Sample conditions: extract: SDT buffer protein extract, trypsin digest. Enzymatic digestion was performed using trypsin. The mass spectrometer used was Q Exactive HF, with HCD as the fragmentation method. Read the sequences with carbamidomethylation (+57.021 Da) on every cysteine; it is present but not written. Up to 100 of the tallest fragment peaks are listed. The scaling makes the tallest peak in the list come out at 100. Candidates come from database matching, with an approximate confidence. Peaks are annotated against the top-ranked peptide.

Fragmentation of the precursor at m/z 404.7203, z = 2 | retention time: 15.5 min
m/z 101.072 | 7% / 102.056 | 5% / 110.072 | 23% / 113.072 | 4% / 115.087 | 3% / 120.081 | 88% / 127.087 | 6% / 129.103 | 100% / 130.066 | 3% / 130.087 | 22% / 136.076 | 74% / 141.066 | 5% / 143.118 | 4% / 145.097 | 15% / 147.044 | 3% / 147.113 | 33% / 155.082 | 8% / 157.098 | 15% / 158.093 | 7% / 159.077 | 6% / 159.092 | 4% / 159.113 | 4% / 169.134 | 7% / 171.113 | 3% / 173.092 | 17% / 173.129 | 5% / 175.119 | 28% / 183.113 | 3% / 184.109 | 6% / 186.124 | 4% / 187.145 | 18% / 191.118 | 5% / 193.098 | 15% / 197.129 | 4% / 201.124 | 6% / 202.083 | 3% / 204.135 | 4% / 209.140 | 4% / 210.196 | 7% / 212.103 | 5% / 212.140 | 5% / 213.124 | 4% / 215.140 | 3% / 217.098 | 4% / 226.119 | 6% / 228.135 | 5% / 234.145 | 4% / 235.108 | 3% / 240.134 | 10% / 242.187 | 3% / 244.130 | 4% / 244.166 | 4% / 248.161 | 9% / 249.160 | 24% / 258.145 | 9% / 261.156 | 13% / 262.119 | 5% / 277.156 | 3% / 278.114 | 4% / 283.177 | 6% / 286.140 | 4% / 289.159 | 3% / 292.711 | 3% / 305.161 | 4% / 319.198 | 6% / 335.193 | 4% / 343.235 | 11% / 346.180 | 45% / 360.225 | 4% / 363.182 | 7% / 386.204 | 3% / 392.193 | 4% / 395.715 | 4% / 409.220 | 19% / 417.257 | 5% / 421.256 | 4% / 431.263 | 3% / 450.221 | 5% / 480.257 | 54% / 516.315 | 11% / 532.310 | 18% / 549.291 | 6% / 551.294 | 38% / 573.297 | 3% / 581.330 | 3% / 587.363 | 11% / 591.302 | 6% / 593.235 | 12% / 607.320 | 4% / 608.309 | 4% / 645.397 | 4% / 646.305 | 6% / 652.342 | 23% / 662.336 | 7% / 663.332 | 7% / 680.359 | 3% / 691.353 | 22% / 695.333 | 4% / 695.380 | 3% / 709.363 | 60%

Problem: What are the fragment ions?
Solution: y1 at 175.119, y3 at 409.220, y4 at 480.257, y5 at 551.294, y6 at 652.342, y7 at 709.363, b2 at 157.098, b3 at 258.145, y1-17 at 158.093, y2-17 at 305.161, y3-17 at 392.193, y7-18 at 691.353, y7-18^2 at 346.180, b3-18 at 240.134, a2 at 129.103, precursor-18^2 at 395.715, internal-GT-18 at 141.066, internal-TA-28 at 145.097, internal-TA-18 at 155.082, internal-GT at 159.077, internal-TA at 173.092, internal-SF-18 at 217.098, internal-TAA-18 at 226.119, internal-SF at 235.108, internal-TAA at 244.130, F immonium at 120.081

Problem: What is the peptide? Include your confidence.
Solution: VGTAASFR
Reliability: confident
Not ruled out: none in contention

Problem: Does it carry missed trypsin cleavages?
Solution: No site was missed.

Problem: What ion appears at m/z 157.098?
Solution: Identity of m/z 157.098: b2 - the first 2 residues (VG), charge 1+.